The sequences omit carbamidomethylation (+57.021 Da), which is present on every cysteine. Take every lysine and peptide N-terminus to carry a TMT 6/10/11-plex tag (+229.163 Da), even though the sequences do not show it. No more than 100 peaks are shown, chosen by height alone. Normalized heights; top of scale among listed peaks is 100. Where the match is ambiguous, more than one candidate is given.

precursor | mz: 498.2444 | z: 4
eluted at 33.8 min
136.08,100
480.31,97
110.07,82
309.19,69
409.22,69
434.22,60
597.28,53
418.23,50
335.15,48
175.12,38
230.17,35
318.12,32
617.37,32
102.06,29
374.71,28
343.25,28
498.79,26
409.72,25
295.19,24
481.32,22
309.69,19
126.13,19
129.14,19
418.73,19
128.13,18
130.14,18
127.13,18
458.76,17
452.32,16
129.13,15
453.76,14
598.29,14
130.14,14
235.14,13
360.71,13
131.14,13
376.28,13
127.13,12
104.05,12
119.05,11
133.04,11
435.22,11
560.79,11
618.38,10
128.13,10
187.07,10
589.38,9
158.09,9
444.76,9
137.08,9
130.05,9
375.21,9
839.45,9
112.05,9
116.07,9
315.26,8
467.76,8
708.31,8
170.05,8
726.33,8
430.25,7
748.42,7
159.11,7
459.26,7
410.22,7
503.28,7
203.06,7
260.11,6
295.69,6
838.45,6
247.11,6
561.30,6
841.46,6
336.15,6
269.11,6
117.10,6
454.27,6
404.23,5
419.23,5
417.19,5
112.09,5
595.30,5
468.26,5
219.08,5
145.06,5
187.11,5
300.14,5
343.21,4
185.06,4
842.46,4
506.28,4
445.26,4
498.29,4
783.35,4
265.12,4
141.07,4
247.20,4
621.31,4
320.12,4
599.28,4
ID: LHHMSVADSGEYVCR
Certainty: 99%
PTMs: only the fixed ones; Calculated monoisotopic mass: 1988.9400 Da; Matched intensity: 83%; Cleavages seen: 14 of 14; Protein match: Basement membrane-specific heparan sulfate proteoglycan core protein (Hspg2, Q05793); Residues: 2008-2022; Order taken from the database: none
Peak identities:
- imm(E), 102.06
- imm(M), 104.05
- imm(H), 110.07
- imm(R-NH3), 112.09
- reporter, 126.13
- reporter, 127.13
- reporter, 127.13
- reporter, 128.13
- reporter, 128.13
- reporter, 129.13
- reporter, 129.14
- reporter, 130.14
- reporter, 130.14
- reporter, 131.14
- imm(C(cam)), 133.04
- imm(Y), 136.08
- imm(Y) isotope, 137.08
- internal-SG, 145.06
- y1-NH3, 158.09
- internal-SV-CO, 159.11
- y1, 175.12
- internal-AD, 187.07
- internal-SV, 187.11
- internal-MS, 219.08
- cleaved tag, 230.17
- internal-VC, 260.11
- internal-HM, 269.11
- b3^2+, 309.19
- b3^2+ isotope, 309.69
- a1, 315.26
- y2-NH3, 318.12
- y2, 335.15
- y2 isotope, 336.15
- b1, 343.25
- b4^2+, 374.71
- b4^2+ isotope, 375.21
- b5-H2O^2+, 409.22
- b5-H2O^2+ isotope, 409.72
- b5-H2O^2+ 2nd isotope, 410.22
- y3-NH3, 417.19
- b5^2+, 418.23
- b5^2+ isotope, 418.73
- b5^2+ 2nd isotope, 419.23
- y3, 434.22
- y3 isotope, 435.22
- a2, 452.32
- b6-H2O^2+, 458.76
- b6-H2O^2+ isotope, 459.26
- b6^2+, 467.76
- b6^2+ isotope, 468.26
- b2, 480.31
- b2 isotope, 481.32
- b7^2+, 503.28
- b8^2+, 560.79
- b8^2+ isotope, 561.30
- a3, 589.38
- b9-H2O^2+, 595.30
- y4, 597.28
- y4 isotope, 598.29
- b3, 617.37
- b3 isotope, 618.38
- y5-H2O, 708.31
- y5, 726.33
- b4, 748.42
- y6, 783.35

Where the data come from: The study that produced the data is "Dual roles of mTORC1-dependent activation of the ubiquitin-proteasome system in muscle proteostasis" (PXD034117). The analysed material came from Mus musculus. The sample: material: skeletal muscle. The peptides result from digestion with trypsin. Spectrometer: Q Exactive HF.